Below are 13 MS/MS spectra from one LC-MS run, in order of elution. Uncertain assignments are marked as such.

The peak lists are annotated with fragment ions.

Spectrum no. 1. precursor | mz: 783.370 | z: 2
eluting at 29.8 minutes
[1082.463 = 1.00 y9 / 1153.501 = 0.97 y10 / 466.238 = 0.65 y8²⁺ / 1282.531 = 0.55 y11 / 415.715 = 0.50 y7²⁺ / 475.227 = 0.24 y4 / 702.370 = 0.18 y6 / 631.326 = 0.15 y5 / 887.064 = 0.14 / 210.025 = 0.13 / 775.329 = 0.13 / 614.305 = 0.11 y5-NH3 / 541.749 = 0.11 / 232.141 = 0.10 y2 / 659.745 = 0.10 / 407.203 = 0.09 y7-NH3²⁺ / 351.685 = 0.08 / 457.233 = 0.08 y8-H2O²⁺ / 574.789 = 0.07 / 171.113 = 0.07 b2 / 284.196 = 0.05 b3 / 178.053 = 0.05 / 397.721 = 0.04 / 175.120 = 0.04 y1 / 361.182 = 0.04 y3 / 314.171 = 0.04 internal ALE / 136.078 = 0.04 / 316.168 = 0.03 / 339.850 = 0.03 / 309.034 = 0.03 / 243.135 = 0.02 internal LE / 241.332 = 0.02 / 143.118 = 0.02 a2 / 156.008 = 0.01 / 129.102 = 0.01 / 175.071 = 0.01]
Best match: VALEAC[+47.9847]TQARNEGR
Confidence: 0.85
Chemical formula: C60H104N22O25S | Share of listed intensity explained: 82% | Neutral mass: 1564.725 Da

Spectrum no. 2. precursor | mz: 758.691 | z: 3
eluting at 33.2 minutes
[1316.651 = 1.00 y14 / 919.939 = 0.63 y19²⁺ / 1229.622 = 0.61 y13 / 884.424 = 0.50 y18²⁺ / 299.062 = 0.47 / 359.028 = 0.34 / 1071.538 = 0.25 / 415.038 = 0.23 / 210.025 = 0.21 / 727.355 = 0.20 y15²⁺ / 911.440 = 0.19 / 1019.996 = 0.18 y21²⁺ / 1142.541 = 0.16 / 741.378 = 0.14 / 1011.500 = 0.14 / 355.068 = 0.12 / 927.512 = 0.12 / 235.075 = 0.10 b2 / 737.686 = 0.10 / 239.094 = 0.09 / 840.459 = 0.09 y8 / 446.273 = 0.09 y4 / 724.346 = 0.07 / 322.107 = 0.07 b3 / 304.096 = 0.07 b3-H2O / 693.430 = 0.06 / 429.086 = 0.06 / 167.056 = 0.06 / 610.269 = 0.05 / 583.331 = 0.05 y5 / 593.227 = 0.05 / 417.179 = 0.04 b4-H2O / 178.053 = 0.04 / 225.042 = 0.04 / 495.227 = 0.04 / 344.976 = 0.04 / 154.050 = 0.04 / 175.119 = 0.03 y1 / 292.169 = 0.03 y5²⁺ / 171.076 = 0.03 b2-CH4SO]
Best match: SM[+15.9949]SLAAQDHSSAGSSSGLHTGLR as its M+1 isotope
Confidence: 0.99
Chemical formula: C90H149N31O36S | Share of listed intensity explained: 54% | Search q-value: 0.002 | Neutral mass: 2273.051 Da (M+1 peak)

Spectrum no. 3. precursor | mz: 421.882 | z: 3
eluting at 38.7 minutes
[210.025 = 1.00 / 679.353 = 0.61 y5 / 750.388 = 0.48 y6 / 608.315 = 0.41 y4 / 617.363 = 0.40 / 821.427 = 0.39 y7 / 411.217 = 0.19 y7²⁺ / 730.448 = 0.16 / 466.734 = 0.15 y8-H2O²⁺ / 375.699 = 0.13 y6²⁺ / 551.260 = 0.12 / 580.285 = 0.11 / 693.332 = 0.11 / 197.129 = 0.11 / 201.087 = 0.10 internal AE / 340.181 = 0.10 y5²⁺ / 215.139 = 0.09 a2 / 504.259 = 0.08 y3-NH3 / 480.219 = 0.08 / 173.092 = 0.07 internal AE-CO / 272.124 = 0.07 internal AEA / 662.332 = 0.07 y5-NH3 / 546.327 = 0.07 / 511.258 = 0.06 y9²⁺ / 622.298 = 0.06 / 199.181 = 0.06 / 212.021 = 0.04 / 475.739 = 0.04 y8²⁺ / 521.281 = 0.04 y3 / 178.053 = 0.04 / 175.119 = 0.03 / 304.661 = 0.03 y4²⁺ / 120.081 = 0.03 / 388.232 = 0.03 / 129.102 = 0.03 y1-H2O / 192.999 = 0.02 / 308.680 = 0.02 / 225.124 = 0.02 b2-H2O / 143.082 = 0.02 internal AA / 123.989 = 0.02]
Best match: ELAEAAASW[+31.9898]RK
Confidence: 0.90
Chemical formula: C54H86N16O19 | Share of listed intensity explained: 56% | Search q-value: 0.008 | Neutral mass: 1262.624 Da

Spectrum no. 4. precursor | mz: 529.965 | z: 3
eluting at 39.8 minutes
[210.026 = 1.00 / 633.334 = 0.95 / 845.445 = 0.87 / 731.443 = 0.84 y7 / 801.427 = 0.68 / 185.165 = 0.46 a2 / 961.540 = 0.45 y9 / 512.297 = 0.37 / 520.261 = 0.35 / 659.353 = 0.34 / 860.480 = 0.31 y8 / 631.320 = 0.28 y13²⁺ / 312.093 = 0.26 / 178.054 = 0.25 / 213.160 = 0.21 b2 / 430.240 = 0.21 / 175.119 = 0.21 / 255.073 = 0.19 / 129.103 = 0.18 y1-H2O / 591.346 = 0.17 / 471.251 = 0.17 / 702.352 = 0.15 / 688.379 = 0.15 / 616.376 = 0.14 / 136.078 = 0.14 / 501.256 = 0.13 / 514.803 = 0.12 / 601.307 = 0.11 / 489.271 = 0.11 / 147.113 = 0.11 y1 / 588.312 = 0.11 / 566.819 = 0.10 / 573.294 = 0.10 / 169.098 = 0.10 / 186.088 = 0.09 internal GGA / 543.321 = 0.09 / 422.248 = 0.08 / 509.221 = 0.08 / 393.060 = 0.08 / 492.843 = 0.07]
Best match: VLIGGADTESGQKAIK as its M+1 isotope
Confidence: 0.90
Chemical formula: C68H119N19O24 | Share of listed intensity explained: 27% | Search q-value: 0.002 | Neutral mass: 1586.873 Da (M+1 peak)

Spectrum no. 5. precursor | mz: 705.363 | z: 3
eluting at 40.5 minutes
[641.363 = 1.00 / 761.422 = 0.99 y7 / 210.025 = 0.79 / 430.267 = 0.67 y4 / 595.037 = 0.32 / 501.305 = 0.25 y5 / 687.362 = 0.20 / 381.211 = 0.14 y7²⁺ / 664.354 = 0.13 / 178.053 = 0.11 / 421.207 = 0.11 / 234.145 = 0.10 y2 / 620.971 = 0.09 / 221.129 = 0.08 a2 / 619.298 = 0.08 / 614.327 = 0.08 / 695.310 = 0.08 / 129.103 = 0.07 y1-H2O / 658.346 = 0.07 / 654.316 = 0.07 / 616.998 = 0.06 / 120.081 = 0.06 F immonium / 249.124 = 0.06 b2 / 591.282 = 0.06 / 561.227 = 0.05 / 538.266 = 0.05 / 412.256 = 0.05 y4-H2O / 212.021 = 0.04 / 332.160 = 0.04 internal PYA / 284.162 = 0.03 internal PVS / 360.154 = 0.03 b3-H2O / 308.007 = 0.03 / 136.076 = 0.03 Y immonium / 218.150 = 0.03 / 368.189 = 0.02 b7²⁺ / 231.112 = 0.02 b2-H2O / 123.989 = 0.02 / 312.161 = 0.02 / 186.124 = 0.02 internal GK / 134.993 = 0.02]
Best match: FTEGKTATAQTTNPYAPVSK as its M+2 isotope
Confidence: 0.90
Chemical formula: C93H146N24O32 | Share of listed intensity explained: 43% | Neutral mass: 2113.067 Da (M+2 peak)

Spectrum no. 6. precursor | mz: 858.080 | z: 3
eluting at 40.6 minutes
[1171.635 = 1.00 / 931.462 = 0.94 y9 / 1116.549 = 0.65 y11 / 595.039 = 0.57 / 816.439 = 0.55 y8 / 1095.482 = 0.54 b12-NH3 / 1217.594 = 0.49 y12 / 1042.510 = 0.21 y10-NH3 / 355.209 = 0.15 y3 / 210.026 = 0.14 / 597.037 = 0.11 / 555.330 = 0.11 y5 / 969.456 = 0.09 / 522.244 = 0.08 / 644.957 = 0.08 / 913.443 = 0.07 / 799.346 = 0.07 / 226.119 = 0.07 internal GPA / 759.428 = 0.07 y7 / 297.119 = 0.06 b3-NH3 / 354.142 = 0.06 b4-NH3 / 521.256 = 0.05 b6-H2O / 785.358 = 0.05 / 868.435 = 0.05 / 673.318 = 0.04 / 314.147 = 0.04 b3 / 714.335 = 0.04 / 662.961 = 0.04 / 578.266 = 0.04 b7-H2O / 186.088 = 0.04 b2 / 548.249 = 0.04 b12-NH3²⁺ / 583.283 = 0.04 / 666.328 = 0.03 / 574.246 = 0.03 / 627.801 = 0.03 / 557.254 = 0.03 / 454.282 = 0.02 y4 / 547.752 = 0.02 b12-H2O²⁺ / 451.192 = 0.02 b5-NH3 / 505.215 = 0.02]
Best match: QGQGPAGSDKADVAATGQN[+0.9840]GGFTVHAK as its M+2 isotope
Confidence: 0.90
Chemical formula: C107H168N34O40 | Share of listed intensity explained: 62% | Neutral mass: 2571.218 Da (M+2 peak)

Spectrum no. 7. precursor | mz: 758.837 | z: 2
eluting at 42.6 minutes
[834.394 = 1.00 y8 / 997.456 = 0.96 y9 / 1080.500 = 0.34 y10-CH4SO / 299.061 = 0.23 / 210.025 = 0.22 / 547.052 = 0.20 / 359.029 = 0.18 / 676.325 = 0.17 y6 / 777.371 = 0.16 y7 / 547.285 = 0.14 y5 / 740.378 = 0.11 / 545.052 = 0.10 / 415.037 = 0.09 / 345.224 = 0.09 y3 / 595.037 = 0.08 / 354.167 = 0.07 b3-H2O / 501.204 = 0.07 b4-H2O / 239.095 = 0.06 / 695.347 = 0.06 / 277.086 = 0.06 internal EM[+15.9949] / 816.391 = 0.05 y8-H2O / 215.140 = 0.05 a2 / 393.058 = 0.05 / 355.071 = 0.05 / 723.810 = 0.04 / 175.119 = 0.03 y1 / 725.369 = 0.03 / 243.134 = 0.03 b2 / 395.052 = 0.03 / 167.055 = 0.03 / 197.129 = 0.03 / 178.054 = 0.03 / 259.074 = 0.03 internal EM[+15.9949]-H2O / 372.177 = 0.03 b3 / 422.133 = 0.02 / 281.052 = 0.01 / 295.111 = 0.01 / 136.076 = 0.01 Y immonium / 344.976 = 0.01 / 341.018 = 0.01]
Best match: ELEM[+15.9949]YGTESDAVR as its M+1 isotope
Confidence: 0.99
Chemical formula: C62H98N16O26S | Share of listed intensity explained: 66% | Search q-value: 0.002 | Neutral mass: 1515.659 Da (M+1 peak)

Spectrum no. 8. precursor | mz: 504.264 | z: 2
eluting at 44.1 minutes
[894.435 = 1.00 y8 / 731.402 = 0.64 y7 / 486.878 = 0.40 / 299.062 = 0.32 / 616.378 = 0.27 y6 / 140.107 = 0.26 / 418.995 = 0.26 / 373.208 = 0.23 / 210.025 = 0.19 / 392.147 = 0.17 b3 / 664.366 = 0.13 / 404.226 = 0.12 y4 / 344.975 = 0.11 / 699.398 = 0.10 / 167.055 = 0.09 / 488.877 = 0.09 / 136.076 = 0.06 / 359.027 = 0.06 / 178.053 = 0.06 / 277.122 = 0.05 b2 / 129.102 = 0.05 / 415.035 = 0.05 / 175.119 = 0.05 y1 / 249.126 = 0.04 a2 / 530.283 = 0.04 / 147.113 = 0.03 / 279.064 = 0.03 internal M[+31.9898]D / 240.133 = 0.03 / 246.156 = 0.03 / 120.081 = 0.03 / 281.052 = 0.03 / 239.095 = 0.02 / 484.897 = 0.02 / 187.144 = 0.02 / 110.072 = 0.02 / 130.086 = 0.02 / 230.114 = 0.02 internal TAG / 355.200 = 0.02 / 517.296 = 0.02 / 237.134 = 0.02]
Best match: IM[+31.9898]DLVTAGR
Confidence: 0.90
Chemical formula: C41H74N12O15S | Share of listed intensity explained: 46% | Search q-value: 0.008 | Neutral mass: 1006.513 Da

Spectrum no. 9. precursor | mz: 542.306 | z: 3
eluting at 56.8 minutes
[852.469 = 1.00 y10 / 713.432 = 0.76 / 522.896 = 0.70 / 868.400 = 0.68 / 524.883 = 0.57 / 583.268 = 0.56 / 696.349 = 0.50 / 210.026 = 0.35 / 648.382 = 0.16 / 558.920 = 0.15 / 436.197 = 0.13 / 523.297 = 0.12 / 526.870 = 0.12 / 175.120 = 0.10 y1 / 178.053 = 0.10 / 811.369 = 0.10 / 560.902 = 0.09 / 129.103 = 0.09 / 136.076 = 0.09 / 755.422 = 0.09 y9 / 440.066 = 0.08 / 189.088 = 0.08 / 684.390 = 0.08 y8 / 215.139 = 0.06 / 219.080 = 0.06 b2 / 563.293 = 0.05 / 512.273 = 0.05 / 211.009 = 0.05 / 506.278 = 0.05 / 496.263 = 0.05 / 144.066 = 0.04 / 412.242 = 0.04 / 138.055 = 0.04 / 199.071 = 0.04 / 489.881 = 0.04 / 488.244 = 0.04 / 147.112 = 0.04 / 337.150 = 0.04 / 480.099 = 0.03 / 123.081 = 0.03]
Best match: AM[+15.9949]VAAAKLPAGGGPLAGR as its M+1 isotope
Confidence: 0.30
Neutral mass: 1623.896 Da (M+1 peak)

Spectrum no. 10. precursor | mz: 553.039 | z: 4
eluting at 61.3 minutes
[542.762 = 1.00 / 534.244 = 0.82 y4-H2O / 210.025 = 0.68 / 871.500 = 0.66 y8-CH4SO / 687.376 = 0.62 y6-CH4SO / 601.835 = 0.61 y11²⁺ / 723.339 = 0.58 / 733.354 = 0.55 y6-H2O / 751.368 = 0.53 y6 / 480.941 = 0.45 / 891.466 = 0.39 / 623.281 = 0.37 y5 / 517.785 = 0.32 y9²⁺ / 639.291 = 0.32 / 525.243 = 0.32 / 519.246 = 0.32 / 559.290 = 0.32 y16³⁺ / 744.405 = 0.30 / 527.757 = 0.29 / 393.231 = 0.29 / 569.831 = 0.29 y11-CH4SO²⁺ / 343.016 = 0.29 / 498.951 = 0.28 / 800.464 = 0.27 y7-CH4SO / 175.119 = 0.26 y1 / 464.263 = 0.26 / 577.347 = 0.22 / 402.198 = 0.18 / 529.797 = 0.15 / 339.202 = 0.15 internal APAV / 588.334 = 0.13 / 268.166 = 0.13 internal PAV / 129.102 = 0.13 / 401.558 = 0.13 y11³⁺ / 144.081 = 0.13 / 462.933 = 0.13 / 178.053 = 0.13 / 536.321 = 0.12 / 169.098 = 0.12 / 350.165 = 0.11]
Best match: LKQYEADSAPAVALKATM[+15.9949]ER as its M+1 isotope
Confidence: 0.80
Neutral mass: 2208.127 Da (M+1 peak)

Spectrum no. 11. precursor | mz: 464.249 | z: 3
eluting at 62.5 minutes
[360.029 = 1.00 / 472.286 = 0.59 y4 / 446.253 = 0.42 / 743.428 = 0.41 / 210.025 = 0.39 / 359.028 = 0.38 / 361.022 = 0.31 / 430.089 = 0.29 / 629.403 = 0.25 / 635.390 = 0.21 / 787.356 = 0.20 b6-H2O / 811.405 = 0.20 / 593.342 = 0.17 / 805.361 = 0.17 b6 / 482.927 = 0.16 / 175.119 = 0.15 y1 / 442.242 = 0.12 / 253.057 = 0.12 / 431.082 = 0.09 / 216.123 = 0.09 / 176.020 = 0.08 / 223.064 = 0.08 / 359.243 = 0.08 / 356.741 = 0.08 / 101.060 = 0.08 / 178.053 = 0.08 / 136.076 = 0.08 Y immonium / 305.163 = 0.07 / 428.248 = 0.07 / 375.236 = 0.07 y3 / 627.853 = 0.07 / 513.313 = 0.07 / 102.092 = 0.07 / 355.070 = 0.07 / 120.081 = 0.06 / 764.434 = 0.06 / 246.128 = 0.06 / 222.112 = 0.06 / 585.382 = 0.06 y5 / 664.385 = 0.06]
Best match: WYRDPSLPVTR as its M+1 isotope
Confidence: 0.75
Neutral mass: 1389.725 Da (M+1 peak)

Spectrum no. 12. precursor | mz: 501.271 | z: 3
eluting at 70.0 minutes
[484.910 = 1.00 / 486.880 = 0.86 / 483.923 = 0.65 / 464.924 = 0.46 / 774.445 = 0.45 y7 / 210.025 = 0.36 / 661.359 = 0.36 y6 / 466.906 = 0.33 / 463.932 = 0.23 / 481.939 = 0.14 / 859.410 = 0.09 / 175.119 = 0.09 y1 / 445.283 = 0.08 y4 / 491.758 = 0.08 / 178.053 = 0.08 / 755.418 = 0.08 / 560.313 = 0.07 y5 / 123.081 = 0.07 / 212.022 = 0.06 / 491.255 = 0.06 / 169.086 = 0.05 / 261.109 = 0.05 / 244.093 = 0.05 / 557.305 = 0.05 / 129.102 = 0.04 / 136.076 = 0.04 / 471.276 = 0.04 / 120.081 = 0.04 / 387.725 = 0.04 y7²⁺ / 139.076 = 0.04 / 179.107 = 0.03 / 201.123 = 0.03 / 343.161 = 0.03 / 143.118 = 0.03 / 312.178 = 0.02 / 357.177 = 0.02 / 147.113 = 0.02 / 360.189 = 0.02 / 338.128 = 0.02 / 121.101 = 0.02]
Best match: EAAVQDIITDAKAR as its M+1 isotope
Confidence: 0.65
Neutral mass: 1500.791 Da (M+1 peak)

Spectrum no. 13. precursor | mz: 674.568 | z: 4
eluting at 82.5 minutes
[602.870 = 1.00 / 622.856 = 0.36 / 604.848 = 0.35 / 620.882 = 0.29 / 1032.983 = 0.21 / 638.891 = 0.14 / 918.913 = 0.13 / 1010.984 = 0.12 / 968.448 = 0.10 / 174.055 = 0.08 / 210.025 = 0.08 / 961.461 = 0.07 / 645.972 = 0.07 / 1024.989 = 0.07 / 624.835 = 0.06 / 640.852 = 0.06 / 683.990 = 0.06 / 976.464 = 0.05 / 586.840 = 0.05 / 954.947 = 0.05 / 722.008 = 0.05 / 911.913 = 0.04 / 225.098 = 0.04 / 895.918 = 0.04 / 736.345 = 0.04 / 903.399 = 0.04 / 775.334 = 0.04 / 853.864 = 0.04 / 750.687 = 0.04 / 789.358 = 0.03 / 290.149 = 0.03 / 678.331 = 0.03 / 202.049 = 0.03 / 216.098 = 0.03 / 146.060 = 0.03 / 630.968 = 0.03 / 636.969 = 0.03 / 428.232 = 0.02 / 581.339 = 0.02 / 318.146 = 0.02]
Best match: no peptide assigned
Neutral mass: 2694.243 Da

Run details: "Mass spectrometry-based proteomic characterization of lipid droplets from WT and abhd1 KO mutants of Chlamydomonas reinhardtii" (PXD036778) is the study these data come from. This sample is of Chlamydomonas reinhardtii origin. Lipid droplets were isolated from nitrogen-starved Chlamydomonas reinhardtii wild type and two abhd1 insertional knockout mutants. Label-free proteomics compares the LD protein composition between the mutants and wild type, with three replicates each. Conditions of this sample: material: isolated lipid droplets; treatment: nitrogen starvation; genotype: abhd1-2 knockout. Enzyme: trypsin. Mass spectrometer used: Q Exactive HF.